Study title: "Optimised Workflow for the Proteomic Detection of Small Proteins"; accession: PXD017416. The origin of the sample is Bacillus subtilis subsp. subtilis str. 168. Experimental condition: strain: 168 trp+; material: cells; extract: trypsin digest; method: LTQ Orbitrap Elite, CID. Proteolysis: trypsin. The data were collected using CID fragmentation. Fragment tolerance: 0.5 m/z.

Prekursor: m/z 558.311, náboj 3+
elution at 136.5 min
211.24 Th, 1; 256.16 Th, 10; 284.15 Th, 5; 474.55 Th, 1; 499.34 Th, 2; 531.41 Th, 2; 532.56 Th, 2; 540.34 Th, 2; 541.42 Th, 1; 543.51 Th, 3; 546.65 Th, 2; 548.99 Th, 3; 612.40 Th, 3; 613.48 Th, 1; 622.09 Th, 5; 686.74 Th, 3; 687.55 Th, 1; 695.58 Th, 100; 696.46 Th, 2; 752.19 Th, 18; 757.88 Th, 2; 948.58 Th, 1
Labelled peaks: 256.16: a2, 499.34: y4, 612.40: y5, 613.48: y5 isotope, 622.09: y10^2+, 695.58: y11^2+ or b11^2+, 752.19: y12^2+, 948.58: b7
Top candidate: (+57.02)-ILFNFQQLLSQHK
ID confidence: 0.85
Runners-up: nothing close
Modifications: carbamidomethylation on the N-terminus; Chemical formula: C78H121N21O20; Calculated mass: 1671.9097 Da; Matched intensity: 83%; Backbone bonds with an ion: 5 of 12; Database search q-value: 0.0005; Taxon: Bacillus subtilis; Neutral mass: 1671.911 Da